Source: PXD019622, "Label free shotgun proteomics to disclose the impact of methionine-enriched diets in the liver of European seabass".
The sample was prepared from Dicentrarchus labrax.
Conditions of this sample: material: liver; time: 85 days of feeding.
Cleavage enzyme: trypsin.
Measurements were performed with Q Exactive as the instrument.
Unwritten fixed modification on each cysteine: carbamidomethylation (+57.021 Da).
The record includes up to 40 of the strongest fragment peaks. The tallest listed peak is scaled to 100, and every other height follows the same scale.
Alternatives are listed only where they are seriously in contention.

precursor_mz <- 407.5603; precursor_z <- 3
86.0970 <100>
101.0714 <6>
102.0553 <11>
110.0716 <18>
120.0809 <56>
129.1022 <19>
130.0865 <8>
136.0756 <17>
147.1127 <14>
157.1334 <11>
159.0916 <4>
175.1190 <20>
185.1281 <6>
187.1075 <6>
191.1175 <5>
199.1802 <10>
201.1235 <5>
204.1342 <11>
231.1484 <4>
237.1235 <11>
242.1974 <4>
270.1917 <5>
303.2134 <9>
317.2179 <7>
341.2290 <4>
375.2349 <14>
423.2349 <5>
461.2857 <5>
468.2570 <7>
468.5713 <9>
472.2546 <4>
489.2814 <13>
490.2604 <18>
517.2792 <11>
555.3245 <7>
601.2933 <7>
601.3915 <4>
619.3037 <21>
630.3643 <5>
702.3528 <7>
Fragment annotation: 86.0970 imm. L/I, 102.0553 imm. E, 120.0809 imm. F, 175.1190 y1, 201.1235 internal-SL, 237.1235 y4-NH3++, 270.1917 y2-H2O, 375.2349 y3, 461.2857 a4, 472.2546 b4-NH3, 489.2814 b4, 490.2604 y4, 601.2933 y5-H2O, 619.3037 y5
Matches:
1) KVNFLEDSLR 0.99
PTMs: none
Calculated monoisotopic mass: 1219.6561 Da
Share of listed intensity explained: 57%
Protein match: Motile sperm domain containing 2 (mospd2, A0A8C4IR81)
Location: 296-305
Species: Dicentrarchus labrax
Neutral mass: 1219.659 Da
Order not fixed by the main ion series: K1-F4, S8-L9